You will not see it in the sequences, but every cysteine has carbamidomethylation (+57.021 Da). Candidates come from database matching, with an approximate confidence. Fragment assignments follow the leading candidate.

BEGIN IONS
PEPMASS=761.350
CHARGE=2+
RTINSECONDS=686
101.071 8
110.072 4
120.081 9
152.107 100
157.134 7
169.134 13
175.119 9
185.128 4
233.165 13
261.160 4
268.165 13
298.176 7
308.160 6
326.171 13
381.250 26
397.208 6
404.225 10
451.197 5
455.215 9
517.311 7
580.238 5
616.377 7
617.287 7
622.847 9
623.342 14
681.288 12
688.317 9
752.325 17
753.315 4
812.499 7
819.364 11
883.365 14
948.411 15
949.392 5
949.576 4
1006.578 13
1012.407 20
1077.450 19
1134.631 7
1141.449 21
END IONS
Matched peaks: 175.119 (y1) | 451.197 (y3) | 580.238 (y4) | 681.288 (y5) | 752.325 (y6) | 883.365 (y7) | 1012.407 (y8) | 1141.449 (y9) | 185.128 (b2) | 381.250 (b3) | 617.287 (y5-CH4SO) | 819.364 (y7-CH4SO) | 948.411 (y8-CH4SO) | 1077.450 (y9-CH4SO) | 157.134 (a2) | 397.208 (int(AK(cr)E)) | 455.215 (int(K(cr)EE))
Potential peptides:
* IAK(cr)EEMATEM(ox)ER [confident]
Calculated mass: 1520.6851 Da
Intensity explained: 42%
Bonds covered: 9 of 11
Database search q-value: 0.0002
Species: Escherichia coli
Order not shown by the fragments: I1-A2, M10-E11

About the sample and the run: The material is from Escherichia coli. Whole-cell protein digested with trypsin; crotonyl-lysine peptides enriched with anti-crotonyl resin; nanoLC on a 15 cm C18 column with a 40 min gradient; NSI Q Exactive Plus MS/MS. Recorded for this sample: material: whole-cell protein; genotype: wild type; extract: crotonyl-lysine peptide enrichment. Cleaved with trypsin. Fragmentation: HCD.